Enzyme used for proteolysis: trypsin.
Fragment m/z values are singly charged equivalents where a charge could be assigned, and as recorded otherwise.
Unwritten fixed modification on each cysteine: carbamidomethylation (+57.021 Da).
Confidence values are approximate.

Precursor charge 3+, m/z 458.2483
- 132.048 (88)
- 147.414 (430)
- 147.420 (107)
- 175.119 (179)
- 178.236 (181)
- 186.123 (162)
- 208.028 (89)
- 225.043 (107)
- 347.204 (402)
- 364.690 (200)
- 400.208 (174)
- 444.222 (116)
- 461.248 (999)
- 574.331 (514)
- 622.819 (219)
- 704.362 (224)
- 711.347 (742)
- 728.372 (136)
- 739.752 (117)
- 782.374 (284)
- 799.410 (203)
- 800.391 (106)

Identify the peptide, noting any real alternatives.
1) KDRVNDALNATR (prob. 99%)

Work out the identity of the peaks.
[(175.119, "y1"), (347.204, "y3"), (364.690, "b6 2+"), (400.208, "b7 2+"), (444.222, "y4-NH3"), (461.248, "y4"), (574.331, "y5"), (622.819, "y11 2+"), (711.347, "b6-NH3"), (728.372, "b6"), (782.374, "b7-NH3"), (799.410, "b7")]

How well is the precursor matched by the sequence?
The calculated m/z is 458.2479, so the error is +0.9 ppm.

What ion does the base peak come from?
Ion y4 is the peak at m/z 461.248: the last 4 residues (NATR), charge 1+.